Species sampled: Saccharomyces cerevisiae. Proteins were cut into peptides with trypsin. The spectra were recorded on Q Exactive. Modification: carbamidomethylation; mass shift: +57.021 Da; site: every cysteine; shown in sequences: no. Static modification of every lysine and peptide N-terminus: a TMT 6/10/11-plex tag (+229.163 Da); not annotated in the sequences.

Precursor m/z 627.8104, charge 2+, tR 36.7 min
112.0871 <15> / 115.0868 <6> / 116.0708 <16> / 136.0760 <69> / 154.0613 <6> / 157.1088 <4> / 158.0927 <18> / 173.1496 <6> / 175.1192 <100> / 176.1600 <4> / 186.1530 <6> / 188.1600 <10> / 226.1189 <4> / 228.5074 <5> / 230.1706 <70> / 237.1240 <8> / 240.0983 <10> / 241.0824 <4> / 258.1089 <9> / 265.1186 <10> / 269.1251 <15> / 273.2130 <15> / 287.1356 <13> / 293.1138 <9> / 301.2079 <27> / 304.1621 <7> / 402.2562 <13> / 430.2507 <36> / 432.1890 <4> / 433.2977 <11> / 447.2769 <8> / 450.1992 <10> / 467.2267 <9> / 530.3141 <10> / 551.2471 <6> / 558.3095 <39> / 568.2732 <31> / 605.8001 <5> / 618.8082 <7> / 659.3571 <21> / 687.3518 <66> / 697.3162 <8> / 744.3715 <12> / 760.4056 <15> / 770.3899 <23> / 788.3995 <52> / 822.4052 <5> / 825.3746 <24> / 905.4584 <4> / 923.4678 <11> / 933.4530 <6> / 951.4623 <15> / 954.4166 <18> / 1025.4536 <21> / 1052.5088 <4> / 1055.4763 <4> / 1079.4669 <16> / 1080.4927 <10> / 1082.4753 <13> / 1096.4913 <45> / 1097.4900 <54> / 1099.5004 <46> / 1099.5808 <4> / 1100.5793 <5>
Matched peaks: 175.1192 y1, 304.1621 y2, 467.2267 y3, 568.2732 y4, 697.3162 y5, 825.3746 y6, 954.4166 y7, 301.2079 b1, 430.2507 b2, 558.3095 b3, 687.3518 b4, 788.3995 b5, 951.4623 b6, 157.1088 y1-H2O, 158.0927 y1-NH3, 287.1356 y2-NH3, 450.1992 y3-NH3, 551.2471 y4-NH3, 770.3899 b5-H2O, 933.4530 b6-H2O, 273.2130 a1, 402.2562 a2, 530.3141 a3, 659.3571 a4, 760.4056 a5, 923.4678 a6, 618.8082 precursor-H2O²⁺, 237.1240 internal TY-CO, 240.0983 internal EQ-H2O, 258.1089 internal EQ, 265.1186 internal TY, 293.1138 internal YE, 112.0871 Imm-R-NH3, 136.0760 Imm-Y, 230.1706 cleaved tag
Leading candidate: AEQETYER
How sure: confident
Mods: only the fixed ones
Formula: C50[13C]4H84N13[15N]O20
Precursor mass error: -2.3 ppm
Bonds covered: 7 of 7
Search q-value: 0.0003
From protein: Myosin-3 (MYO3, P36006)
Residues: 444-451
Protein's organism: Saccharomyces cerevisiae
Neutral mass: 1253.606 Da